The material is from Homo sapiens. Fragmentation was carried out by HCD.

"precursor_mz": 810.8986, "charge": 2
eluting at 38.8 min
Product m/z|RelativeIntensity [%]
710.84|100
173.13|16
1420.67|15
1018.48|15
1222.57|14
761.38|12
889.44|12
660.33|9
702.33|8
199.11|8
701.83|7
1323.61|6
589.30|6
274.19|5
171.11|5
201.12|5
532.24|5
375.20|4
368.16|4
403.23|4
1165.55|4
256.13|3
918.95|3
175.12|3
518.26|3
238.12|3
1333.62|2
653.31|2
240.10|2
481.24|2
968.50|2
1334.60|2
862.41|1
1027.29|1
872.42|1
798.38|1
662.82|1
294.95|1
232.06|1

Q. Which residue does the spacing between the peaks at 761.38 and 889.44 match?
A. The gap equals 128.06 and corresponds to glutamine (Q), which has a residue mass of 128.06.

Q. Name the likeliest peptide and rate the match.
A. TVPTGFEQTAADEVR [0.99]

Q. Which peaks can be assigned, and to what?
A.
175.12,y1+
274.19,y2+
403.23,y3+
518.26,y4+
589.30,y5+
660.33,y6+
761.38,y7+
889.44,y8+
1018.48,y9+
1165.55,y10+
1222.57,y11+
1323.61,y12+
1420.67,y13+
710.84,y13++
201.12,b2+
872.42,y8-NH3+
653.31,y12-H2O++
701.83,y13-H2O++
702.33,y13-NH3++
173.13,a2+
171.11,int. PT-CO
199.11,int. PT
238.12,int. PTG-H2O
256.13,int. PTG
532.24,int. PTGFE

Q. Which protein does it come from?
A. tRNA (guanine(6)-N(2))-methyltransferase THUMP3 (THUMPD3, Q9BV44), residues 43 to 57.

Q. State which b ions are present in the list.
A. b2.

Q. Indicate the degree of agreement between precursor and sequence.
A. Compared with the calculated m/z (810.8968), the error amounts to +2.2 ppm.